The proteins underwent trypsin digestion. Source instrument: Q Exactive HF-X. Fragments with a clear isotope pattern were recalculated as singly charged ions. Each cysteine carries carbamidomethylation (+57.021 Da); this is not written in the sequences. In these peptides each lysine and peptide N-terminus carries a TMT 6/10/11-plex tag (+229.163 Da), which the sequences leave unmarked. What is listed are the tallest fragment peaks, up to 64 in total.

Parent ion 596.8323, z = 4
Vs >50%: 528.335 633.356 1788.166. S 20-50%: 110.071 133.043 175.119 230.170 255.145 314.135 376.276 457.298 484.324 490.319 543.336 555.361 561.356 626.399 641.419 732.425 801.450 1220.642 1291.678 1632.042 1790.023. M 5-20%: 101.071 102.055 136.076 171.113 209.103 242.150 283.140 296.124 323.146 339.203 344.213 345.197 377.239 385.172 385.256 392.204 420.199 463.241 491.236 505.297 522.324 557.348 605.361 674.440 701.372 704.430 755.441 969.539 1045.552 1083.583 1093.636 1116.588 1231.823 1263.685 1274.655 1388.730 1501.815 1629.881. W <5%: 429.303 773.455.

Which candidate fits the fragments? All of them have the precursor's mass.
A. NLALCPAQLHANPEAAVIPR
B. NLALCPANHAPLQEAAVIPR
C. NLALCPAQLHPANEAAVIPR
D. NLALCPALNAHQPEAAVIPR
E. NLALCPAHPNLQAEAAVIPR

The answer is NLALCPANHAPLQEAAVIPR, option B. Matching b and y ions: 13 for A, 19 for B, 13 for C, 13 for D and 13 for E.

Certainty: 0.99
Peak assignments: 175.119 (y1), 385.256 (y3), 484.324 (y4), 555.361 (y5), 626.399 (y6), 755.441 (y7), 1093.636 (y10), 344.213 (b1), 457.298 (b2), 528.335 (b3), 641.419 (b4), 801.450 (b5), 969.539 (b7), 1083.583 (b8), 1220.642 (b9), 1291.678 (b10), 1388.730 (b11), 1501.815 (b12), 1629.881 (b13), 255.145 (y2-NH3), 1274.655 (b10-NH3), 429.303 (a2), 773.455 (a5), 1263.685 (a10), 171.113 (int AV), 209.103 (int HA), 242.150 (int LQ), 283.140 (int PAN), 323.146 (int ANH), 339.203 (int PLQ), 420.199 (int PANH), 491.236 (int PANHA), 101.071 (immonium Q), 102.055 (immonium E), 110.071 (immonium H), 133.043 (immonium C(cam)), 230.170 (cleaved tag)